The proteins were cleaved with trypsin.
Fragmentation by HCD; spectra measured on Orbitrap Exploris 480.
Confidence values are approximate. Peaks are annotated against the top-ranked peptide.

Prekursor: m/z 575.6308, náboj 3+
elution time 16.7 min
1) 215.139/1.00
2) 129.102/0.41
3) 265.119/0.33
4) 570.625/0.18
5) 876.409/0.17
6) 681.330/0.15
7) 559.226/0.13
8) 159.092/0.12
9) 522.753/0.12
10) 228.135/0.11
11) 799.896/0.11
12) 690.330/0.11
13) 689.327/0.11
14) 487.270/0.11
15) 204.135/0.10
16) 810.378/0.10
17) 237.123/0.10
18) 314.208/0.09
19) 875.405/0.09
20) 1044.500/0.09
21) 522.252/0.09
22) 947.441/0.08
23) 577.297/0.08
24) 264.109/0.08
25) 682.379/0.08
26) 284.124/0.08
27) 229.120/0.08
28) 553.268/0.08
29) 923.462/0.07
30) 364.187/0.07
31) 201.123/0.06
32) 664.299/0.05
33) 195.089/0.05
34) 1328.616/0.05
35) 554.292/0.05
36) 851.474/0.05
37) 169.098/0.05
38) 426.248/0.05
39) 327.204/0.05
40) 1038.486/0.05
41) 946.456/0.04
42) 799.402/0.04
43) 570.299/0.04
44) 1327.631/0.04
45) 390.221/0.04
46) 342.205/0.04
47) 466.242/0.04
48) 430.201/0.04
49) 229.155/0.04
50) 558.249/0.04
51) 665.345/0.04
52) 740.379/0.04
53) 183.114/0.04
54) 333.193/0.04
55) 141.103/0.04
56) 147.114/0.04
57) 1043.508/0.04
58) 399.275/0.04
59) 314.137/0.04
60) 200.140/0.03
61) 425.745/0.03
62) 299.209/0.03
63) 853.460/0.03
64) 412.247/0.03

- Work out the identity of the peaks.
  y1-H2O+ (129.102) | y1+ (147.114) | imm. W (159.092) | b2-NH3+ (183.114) | b2+ (200.140) | y2+ (204.135) | y3+ (390.221) | b4+ (399.275) | b9++ (425.745) | y4+ (487.270) | y9++ (522.252) | b7+ (682.379) | y6+ (689.327) | y7+ (875.405) | y8+ (946.456) | y9+ (1043.508)

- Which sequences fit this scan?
  - KAAKPGEPAWDSPWGK [0.99]

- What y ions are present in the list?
  y1, y2, y3, y4, y6, y7, y8 and y9.